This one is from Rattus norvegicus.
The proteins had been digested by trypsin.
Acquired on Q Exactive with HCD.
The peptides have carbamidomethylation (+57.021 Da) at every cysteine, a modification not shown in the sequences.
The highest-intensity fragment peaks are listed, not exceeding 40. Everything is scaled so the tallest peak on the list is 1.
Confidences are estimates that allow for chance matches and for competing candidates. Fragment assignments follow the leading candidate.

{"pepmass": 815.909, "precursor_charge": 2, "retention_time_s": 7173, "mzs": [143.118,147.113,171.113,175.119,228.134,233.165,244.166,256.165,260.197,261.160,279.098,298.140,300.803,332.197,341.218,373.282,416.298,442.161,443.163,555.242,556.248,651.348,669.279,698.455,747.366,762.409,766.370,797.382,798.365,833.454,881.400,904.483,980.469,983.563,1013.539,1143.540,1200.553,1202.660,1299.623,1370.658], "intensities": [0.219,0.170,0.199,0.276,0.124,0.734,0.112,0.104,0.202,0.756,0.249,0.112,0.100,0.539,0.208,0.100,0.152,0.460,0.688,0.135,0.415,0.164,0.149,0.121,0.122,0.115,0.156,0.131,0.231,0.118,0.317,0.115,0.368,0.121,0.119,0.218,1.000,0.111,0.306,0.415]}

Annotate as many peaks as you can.
y1 +R 175.119; y6 766.370; y7 +D 881.400; y9 +YV 1143.540; y10 +G 1200.553; y11 +V 1299.623; y12 +A 1370.658; b2 +FI 261.160; b3 +A 332.197; b6 +VGY 651.348; b9 +VDD 980.469; a2 233.165; internal-AV-28 143.118; internal-AV 171.113; internal-AVG 228.134; internal-IAVG 341.218

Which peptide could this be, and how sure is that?
FIAVGYVDDTEFVR
Reliability: confident
Next best: n/a